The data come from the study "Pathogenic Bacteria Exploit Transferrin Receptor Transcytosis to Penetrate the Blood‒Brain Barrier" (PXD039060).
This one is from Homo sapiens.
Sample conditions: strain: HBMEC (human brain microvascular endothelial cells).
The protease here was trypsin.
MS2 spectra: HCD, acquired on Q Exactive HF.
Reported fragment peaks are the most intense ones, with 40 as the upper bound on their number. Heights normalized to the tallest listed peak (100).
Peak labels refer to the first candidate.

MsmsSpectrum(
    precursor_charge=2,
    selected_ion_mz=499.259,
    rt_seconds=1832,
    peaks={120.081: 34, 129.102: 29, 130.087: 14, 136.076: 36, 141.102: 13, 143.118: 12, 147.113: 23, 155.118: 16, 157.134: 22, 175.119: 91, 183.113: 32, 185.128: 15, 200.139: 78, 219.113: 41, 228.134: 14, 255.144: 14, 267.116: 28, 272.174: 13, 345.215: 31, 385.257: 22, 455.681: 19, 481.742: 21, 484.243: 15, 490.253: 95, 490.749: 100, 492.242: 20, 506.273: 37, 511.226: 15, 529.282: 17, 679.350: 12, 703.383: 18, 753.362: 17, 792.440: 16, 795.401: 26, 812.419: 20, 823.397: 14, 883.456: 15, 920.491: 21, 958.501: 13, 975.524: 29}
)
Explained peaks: no assignments
Ranked matches: unidentified